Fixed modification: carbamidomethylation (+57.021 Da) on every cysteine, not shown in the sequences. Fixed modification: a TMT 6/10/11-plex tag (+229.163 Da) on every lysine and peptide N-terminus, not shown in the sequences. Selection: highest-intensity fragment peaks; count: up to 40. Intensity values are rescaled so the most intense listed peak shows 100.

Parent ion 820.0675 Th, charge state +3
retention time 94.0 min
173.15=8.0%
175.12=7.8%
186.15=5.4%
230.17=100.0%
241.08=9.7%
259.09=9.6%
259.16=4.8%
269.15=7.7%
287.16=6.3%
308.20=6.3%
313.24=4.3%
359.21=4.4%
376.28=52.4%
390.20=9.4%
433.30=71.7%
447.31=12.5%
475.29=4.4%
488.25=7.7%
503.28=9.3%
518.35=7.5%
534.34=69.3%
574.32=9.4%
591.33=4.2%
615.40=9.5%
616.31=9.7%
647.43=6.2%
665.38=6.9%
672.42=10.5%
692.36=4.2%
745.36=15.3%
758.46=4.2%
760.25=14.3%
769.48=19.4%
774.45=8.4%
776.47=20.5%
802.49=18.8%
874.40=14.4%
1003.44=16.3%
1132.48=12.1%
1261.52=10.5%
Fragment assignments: tag ion at 230.17, y4²⁺ at 308.20, b1 at 359.21, y1 at 376.28, y2 at 447.31, b2 at 488.25, y3 at 518.35, y4 at 615.40, b3 at 616.31, y5 at 672.42, b4 at 745.36, y6 at 769.48, b5 at 874.40, b6 at 1003.44, b7 at 1132.48, b8 at 1261.52
Candidates, best first:
- EEQEEEEEVEEAPGPAAK, probability 99%
PTMs: only the fixed ones; Calculated mass: 2457.1801 Da; Error: +0.3 ppm; Backbone bonds with an ion: 14 of 17; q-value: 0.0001; Precursor neutral mass: 2457.181 Da; Residues the ladder does not order: V9-A12

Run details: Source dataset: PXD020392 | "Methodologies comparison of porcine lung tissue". The sample material stems from Sus scrofa domesticus. Recorded for this sample: material: lung tissue; tmt mix: control and hydrogen sulfide inhalation lung samples; fraction: fraction 4. Protein digestion was performed with trypsin. These are HCD spectra acquired on Orbitrap Fusion Lumos.